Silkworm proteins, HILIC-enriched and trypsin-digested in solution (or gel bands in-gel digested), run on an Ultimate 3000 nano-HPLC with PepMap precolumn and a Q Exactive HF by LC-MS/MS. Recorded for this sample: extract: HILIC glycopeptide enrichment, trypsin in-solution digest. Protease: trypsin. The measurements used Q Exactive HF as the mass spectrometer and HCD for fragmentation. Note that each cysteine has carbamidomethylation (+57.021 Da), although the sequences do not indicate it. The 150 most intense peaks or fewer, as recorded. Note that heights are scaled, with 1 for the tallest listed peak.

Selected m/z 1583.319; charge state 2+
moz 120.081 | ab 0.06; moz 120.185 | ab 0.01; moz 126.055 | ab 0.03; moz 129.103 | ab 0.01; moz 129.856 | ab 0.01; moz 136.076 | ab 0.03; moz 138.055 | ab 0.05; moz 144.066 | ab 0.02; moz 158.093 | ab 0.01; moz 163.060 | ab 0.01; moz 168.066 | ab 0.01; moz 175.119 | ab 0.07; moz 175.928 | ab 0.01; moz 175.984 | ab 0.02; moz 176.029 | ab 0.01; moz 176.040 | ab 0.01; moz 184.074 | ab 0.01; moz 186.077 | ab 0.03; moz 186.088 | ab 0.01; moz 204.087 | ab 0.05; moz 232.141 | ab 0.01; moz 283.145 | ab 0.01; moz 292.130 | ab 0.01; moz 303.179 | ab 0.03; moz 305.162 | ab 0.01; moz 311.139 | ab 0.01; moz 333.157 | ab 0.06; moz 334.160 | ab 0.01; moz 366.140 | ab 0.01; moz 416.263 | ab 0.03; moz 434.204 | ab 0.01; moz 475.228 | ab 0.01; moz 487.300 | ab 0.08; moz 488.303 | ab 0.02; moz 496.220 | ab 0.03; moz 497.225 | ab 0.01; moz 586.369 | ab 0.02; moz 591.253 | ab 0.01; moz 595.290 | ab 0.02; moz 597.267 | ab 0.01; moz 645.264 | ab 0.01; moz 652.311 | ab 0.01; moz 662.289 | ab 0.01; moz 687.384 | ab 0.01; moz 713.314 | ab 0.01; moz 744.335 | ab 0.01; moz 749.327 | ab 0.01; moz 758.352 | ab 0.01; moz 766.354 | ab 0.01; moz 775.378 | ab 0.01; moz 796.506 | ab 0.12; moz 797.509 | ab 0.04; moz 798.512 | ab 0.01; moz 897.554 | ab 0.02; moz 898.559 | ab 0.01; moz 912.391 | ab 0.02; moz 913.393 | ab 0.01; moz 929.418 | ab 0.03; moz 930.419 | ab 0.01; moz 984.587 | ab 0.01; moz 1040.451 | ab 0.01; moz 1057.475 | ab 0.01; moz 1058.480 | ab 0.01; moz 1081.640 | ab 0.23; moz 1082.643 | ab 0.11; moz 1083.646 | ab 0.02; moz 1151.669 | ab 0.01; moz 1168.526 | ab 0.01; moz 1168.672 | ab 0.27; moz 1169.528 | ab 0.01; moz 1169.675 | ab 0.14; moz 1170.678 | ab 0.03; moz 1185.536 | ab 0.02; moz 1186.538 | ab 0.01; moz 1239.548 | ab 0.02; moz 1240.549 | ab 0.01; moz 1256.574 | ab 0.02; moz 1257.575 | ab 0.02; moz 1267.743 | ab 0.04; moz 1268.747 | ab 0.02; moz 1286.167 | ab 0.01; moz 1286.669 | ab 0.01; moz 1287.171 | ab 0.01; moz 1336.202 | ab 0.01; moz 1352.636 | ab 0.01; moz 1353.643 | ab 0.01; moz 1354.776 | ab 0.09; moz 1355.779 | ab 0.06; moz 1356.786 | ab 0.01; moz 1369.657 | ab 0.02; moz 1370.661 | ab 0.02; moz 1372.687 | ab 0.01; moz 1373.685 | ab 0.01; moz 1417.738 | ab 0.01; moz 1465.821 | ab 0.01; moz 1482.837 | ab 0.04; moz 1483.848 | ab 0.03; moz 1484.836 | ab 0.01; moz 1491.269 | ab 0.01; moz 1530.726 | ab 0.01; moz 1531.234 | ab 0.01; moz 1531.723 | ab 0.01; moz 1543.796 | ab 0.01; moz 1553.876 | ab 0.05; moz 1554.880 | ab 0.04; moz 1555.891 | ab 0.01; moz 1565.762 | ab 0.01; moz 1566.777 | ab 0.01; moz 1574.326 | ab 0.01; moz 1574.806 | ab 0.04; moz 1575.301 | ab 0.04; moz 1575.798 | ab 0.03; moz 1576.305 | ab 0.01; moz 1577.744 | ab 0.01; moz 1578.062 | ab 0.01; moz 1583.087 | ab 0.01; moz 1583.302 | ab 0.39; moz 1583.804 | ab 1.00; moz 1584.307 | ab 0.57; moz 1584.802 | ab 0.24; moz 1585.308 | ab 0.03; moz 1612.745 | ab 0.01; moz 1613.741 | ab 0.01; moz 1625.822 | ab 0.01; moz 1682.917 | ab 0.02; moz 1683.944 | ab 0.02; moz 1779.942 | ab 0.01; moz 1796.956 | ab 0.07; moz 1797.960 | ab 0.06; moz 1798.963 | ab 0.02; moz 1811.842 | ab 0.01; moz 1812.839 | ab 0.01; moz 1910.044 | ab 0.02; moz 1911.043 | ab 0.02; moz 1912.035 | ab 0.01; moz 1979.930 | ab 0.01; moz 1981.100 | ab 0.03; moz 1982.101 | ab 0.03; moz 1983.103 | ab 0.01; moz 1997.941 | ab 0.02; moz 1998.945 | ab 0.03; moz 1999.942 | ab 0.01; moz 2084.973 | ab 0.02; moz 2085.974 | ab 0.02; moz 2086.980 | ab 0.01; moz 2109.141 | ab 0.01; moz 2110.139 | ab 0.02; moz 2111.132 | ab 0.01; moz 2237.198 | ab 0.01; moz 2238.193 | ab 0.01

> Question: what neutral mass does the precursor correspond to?
Mass (neutral) 3164.623 Da, computed as (m/z − 1.00728) × 2.

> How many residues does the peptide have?
29 residues.

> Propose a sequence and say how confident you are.
- NAFYVGNYQQAINEAQSVSPSTPLVALQR (secure)

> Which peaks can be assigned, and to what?
120.081 imm F | 136.076 imm Y | 158.093 a2 | 175.119 y1 | 186.088 b2 | 283.145 internal-FY-CO | 292.130 internal-YQ | 303.179 y2 | 305.162 a3 | 311.139 internal-FY | 333.157 b3 | 334.160 b3 M+1 | 416.263 y3 | 434.204 internal-YVGN | 487.300 y4 | 488.303 y4 M+1 | 496.220 b4 | 497.225 b4 M+1 | 586.369 y5 | 595.290 b5 | 652.311 b6 | 749.327 b7-NH3 | 766.354 b7 | 796.506 y7 | 797.509 y7 M+1 | 798.512 y7 M+2 | 897.554 y8 | 898.559 y8 M+1 | 912.391 b8-NH3 | 913.393 b8-NH3 M+1 | 929.418 b8 | 930.419 b8 M+1 | 984.587 y9 | 1040.451 b9-NH3 | 1057.475 b9 | 1058.480 b9 M+1 | 1081.640 y10 | 1082.643 y10 M+1 | 1083.646 y10 M+2 | 1168.672 y11 | 1169.675 y11 M+1 | 1170.678 y11 M+2 | 1185.536 b10 | 1186.538 b10 M+1 | 1239.548 b11-NH3 | 1240.549 b11-NH3 M+1 | 1256.574 b11 | 1257.575 b11 M+1 | 1267.743 y12 | 1268.747 y12 M+1 | 1286.167 y24^2+ | 1286.669 y24^2+ M+1 | 1287.171 y24^2+ M+2 | 1352.636 b12-NH3 | 1353.643 b12-NH3 M+1 | 1354.776 y13 | 1355.779 y13 M+1 | 1356.786 y13 M+2 | 1369.657 b12 | 1370.661 b12 M+1 | 1482.837 y14 | 1483.848 y14 M+1 | 1553.876 y15 | 1554.880 y15 M+1 | 1555.891 y15 M+2 | 1574.806 parent-NH3^2+ | 1575.301 parent-NH3^2+ M+1 | 1575.798 parent-NH3^2+ M+2 | 1576.305 parent-NH3^2+ M+3 | 1583.302 parent^2+ | 1583.804 parent^2+ M+1 | 1584.307 parent^2+ M+2 | 1584.802 parent^2+ M+3 | 1612.745 b14 | 1613.741 b14 M+1 | 1682.917 y16 | 1779.942 y17-NH3 | 1796.956 y17 | 1797.960 y17 M+1 | 1798.963 y17 M+2 | 1811.842 b16 | 1812.839 b16 M+1 | 1910.044 y18 | 1911.043 y18 M+1 | 1912.035 y18 M+2 | 1979.930 b18-H2O | 1997.941 b18 | 1998.945 b18 M+1 | 1999.942 b18 M+2 | 2084.973 b19 | 2085.974 b19 M+1 | 2086.980 b19 M+2 | 2109.141 y20 | 2110.139 y20 M+1 | 2111.132 y20 M+2 | 2237.198 y21 | 2238.193 y21 M+1

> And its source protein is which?
Coatomer subunit epsilon (COPE, D2Y4R6), residues 16 to 44.

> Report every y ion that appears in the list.
y1, y2, y3, y4, y5, y7, y8, y9, y10, y11, y12, y13, y14, y15, y16, y17, y18, y20, y21 and y24.